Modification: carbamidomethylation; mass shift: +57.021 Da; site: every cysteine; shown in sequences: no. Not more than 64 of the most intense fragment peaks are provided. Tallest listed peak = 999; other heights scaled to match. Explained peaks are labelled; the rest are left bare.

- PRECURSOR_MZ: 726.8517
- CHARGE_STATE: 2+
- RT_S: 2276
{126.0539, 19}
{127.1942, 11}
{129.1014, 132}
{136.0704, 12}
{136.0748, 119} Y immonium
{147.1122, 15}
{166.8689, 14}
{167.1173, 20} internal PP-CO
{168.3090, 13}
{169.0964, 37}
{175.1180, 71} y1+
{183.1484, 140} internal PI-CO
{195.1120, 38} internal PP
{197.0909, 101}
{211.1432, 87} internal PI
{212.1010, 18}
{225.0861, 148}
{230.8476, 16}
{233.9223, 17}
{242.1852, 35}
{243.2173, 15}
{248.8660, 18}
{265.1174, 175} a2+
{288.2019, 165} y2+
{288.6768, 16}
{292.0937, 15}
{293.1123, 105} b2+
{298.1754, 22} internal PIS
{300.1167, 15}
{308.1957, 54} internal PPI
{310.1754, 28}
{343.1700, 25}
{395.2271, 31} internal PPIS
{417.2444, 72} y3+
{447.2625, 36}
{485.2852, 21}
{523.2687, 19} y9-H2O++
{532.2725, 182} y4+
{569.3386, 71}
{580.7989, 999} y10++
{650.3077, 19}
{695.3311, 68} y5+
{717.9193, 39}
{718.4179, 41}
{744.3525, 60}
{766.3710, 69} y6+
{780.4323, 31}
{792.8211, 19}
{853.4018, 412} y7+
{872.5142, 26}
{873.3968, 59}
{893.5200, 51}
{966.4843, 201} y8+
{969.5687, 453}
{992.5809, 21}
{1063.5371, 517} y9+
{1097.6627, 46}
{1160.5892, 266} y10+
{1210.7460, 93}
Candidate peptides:
#1 YEPPISAYDEIR: 99%
Calculated monoisotopic mass: 1451.6933 Da | Mass error: -3.0 ppm | Matched intensity: 68% | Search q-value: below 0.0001 | Source protein: histidine kinase (Fjoh_3133, A5FF67) | Species: Flavobacterium johnsoniae | Neutral mass: 1451.689 Da | Order not fixed by the main ion series: Y1-E2

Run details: In terms of species, the sample is from Flavobacterium johnsoniae UW101. Sample details: strain: UW101; extract: SDS-PAGE gel bands, trypsin digest. Digest: trypsin. Instrument for these spectra: Orbitrap Fusion Lumos.